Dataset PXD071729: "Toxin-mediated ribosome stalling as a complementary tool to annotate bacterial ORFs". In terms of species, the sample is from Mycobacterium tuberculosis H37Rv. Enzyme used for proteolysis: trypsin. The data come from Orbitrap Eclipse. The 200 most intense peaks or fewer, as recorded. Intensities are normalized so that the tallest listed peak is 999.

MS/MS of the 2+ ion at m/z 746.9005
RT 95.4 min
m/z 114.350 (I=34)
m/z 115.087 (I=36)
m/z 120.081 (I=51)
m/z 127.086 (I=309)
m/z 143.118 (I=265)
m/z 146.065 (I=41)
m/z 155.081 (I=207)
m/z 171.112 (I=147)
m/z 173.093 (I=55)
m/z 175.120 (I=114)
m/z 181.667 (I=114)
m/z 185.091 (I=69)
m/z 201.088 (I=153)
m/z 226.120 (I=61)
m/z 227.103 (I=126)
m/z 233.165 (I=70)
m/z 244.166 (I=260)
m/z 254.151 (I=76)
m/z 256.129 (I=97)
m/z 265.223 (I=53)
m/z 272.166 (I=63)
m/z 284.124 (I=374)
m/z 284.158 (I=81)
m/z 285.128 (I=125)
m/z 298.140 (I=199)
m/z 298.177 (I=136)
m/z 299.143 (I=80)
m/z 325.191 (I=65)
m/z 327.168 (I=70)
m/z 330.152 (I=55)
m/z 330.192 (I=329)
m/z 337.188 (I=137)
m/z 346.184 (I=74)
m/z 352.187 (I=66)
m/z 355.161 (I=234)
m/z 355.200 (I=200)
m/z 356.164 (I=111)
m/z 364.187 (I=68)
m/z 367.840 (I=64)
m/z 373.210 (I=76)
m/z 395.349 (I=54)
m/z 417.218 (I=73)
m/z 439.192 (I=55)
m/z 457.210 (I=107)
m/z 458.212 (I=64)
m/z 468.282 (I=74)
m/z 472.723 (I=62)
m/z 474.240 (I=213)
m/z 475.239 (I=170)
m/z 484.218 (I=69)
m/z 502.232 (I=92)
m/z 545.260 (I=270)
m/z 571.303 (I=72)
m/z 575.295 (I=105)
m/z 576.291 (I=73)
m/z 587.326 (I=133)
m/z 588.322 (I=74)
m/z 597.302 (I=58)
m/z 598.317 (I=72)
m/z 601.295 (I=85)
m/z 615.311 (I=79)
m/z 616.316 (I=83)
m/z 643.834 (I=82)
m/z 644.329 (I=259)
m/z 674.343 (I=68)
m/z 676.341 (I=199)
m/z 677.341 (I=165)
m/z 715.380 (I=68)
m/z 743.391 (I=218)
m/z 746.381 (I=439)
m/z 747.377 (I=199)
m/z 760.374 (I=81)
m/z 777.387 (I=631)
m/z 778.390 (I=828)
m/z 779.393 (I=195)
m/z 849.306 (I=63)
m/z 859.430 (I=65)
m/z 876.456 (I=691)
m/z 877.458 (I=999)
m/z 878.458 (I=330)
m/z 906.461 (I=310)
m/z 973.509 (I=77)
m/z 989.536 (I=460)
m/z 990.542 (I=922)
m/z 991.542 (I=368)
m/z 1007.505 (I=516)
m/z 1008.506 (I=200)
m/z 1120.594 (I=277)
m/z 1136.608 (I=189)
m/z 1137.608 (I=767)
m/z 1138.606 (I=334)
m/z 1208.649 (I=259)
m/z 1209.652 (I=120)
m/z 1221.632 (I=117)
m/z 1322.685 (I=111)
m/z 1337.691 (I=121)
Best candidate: AVTTLTYVVGDEPK - confident
Mods: none; Monoisotopic mass: 1491.7821 Da; Mass error: +2.9 ppm; Matched intensity: 19%; Bond coverage: 10 of 13; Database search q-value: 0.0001; Protein's organism: Mycobacterium tuberculosis; Order taken from the database: A1-V2, G10-D11, P13-K14
Peak identities:
- a2, 143.118
- b2, 171.112
- y2, 244.166
- b3-H2O, 254.151
- b4-H2O, 355.200
- internal TYV, 364.187
- b4, 373.210
- b5-H2O, 468.282
- y5, 545.260
- y6, 644.329
- y7, 743.391
- y8, 906.461
- y9, 1007.505
- y9 isotope, 1008.506
- b11, 1120.594
- y11, 1221.632
- y12, 1322.685